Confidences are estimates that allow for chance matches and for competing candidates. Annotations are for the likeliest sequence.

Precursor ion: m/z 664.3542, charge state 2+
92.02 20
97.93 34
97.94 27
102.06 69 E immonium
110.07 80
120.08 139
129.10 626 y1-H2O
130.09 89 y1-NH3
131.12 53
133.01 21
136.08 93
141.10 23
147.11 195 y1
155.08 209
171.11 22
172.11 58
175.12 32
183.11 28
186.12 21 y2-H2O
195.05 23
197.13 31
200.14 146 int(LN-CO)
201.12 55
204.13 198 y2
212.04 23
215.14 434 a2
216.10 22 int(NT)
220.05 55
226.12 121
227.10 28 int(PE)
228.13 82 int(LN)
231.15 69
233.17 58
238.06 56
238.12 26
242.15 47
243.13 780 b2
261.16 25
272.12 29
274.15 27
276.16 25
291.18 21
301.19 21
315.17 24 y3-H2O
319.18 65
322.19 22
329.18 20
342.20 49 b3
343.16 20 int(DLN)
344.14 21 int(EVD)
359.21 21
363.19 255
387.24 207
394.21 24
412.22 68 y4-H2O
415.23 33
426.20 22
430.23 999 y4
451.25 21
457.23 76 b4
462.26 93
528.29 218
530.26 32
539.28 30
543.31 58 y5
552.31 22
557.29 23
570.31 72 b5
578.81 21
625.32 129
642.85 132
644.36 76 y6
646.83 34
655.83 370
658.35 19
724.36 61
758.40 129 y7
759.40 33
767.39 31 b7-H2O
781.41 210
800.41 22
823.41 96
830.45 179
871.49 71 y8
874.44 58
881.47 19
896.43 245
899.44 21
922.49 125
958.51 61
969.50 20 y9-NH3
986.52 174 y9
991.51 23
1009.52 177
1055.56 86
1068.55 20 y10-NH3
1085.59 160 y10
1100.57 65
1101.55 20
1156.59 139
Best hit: IEVDLNTIPEGK, 0.90
Monoisotopic mass: 1326.7031 Da | Precursor error: -7.0 ppm | Explained intensity: 49% | Bond coverage: 9 of 11 | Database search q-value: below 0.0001 | Neutral mass: 1326.694 Da | Order taken from the database: I1-E2, P9-E10

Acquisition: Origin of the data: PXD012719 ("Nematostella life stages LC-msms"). Sampled organism(s): Nematostella vectensis. Peptides were produced with trypsin as the protease. Fragmentation by HCD; spectra measured on Q Exactive.